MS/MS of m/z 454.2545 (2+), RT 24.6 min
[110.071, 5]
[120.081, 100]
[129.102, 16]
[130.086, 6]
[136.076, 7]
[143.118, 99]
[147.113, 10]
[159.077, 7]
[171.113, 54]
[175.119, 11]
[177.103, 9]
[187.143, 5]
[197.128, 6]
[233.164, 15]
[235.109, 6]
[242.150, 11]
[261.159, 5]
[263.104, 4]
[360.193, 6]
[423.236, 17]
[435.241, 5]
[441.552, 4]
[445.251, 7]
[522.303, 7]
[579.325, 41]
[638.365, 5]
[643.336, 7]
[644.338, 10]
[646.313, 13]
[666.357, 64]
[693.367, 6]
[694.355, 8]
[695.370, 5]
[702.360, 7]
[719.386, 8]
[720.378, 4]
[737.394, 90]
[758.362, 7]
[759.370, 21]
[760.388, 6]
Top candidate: GLASGVFTR
Confidence: almost certain
Chemical formula: C40H66N12O12
Theoretical neutral mass: 906.4923 Da
Precursor mass error: +2.3 ppm
Matched intensity: 72%
Cleavages seen: 6 of 8
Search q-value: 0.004
Neutral mass: 906.494 Da
Ion assignments:
[110.071, 5] "n/a"
[120.081, 100] "F immonium"
[129.102, 16] "n/a"
[130.086, 6] "n/a"
[136.076, 7] "n/a"
[143.118, 99] "a2"
[147.113, 10] "n/a"
[159.077, 7] "internal AS"
[171.113, 54] "b2"
[175.119, 11] "y1"
[177.103, 9] "n/a"
[187.143, 5] "n/a"
[197.128, 6] "n/a"
[233.164, 15] "n/a"
[235.109, 6] "n/a"
[242.150, 11] "b3"
[261.159, 5] "n/a"
[263.104, 4] "n/a"
[360.193, 6] "y7-18^2"
[423.236, 17] "y3"
[435.241, 5] "n/a"
[441.552, 4] "n/a"
[445.251, 7] "parent-18^2"
[522.303, 7] "y4"
[579.325, 41] "y5"
[638.365, 5] "n/a"
[643.336, 7] "n/a"
[644.338, 10] "n/a"
[646.313, 13] "n/a"
[666.357, 64] "y6"
[693.367, 6] "n/a"
[694.355, 8] "n/a"
[695.370, 5] "n/a"
[702.360, 7] "n/a"
[719.386, 8] "y7-18"
[720.378, 4] "n/a"
[737.394, 90] "y7"
[758.362, 7] "n/a"
[759.370, 21] "n/a"
[760.388, 6] "n/a"

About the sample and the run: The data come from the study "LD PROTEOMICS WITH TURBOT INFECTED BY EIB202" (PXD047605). The specimen is from Scophthalmus maximus. Recorded for this sample: material: liver lipid droplets; time: 48 hours post-injection; treatment: PBS injection (control). The digesting enzyme was trypsin. The instrument in this experiment was Q Exactive HF; ions were fragmented by HCD.